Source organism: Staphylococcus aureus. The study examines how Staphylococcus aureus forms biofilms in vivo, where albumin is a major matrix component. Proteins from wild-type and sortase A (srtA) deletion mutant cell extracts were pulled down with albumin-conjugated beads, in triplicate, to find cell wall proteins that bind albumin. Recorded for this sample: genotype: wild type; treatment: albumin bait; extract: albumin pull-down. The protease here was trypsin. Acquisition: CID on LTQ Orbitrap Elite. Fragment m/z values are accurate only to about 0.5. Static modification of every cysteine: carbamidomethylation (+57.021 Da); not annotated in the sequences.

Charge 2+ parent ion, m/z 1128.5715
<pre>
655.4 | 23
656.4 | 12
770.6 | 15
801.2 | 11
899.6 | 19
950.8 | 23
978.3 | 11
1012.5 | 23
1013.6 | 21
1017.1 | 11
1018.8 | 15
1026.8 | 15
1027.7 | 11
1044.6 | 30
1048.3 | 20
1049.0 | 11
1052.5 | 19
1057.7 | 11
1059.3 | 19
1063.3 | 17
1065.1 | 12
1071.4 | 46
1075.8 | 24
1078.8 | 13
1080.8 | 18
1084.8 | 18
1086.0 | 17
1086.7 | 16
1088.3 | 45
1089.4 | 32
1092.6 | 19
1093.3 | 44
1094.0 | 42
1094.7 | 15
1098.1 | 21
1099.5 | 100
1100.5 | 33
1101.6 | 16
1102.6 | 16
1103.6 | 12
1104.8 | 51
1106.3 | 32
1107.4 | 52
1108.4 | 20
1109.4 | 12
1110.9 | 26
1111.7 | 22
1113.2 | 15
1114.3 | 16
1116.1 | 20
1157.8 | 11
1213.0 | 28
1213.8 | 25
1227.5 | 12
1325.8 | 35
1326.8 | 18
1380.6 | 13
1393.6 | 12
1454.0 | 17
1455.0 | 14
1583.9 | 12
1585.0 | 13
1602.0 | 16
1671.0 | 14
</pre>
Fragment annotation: 655.4 -> y5, 770.6 -> y6 +D, 1012.5 -> y8 +LE, 1099.5 -> y9 +S, 1325.8 -> y11 +LL, 950.8 -> y16²⁺, 1044.6 -> b9, 1602.0 -> b14, 1100.5 -> y9 iso1, 1326.8 -> y11 iso1
Peptide: INETESEKLLSLEDTLHER
Posterior probability: 99%
Explained intensity: 22%
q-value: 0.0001
Protein's organism: Staphylococcus aureus
Precursor neutral mass: 2255.128 Da
Residues whose order the peaks leave open: I1-E3, T4-K8, L12-E13, T15-R19